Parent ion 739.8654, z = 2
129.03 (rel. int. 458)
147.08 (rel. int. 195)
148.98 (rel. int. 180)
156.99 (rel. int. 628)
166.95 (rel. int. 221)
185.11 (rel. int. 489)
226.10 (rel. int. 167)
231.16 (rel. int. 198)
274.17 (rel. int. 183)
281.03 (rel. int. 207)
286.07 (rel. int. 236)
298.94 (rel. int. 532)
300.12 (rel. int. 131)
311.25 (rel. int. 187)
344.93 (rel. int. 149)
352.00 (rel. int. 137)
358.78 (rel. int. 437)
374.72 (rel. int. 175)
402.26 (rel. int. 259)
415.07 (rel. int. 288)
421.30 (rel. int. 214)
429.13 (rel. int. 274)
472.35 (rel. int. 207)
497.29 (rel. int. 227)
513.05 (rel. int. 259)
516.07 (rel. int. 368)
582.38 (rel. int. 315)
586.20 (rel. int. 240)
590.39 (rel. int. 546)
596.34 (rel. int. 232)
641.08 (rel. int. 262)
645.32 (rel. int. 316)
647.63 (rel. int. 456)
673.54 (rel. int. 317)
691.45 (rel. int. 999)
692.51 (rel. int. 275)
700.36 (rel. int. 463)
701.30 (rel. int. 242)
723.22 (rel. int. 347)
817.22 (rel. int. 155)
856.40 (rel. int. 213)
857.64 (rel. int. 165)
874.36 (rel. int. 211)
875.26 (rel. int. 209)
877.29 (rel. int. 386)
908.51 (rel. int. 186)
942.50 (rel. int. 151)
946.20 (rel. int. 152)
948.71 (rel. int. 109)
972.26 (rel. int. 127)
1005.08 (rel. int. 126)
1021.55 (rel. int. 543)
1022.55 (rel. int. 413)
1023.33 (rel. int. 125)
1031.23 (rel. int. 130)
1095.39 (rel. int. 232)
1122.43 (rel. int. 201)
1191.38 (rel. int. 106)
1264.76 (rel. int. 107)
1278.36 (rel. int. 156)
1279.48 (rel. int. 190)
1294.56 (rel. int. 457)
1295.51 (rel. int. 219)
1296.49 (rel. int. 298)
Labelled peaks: [(156.99, "a2"), (590.39, "y10++"), (1021.55, "y8"), (185.11, "b2"), (129.03, "y1-H2O"), (1294.56, "y11"), (647.63, "y11++"), (1022.55, "y8 iso1"), (645.32, "y5"), (402.26, "y3"), (1295.51, "y11 iso1"), (856.40, "y7-H2O"), (874.36, "y7"), (1122.43, "y9"), (147.08, "y1"), (817.22, "b8-NH3"), (300.12, "b3")]
Hits:
1. ALDGTFNDENRVK [0.99]
Mods: none
Elemental formula: C62H99N19O23
Mass error: +0.1 ppm
Share of listed intensity explained: 34%
Cleavages seen: 8 of 12
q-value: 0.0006
Order not shown by the fragments: A1-L2, N7-D8, E9-N10, R11-V12

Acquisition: The biological material was derived from Xenopus laevis. Sample details: material: egg extract; extract: biotinylated H3.3 N-terminal tail peptide pull-down, streptavidin beads. Digestion: trypsin. Precursors were fragmented using HCD; instrument: Orbitrap Fusion. Fragment masses are of low resolution, good to about 0.5 m/z.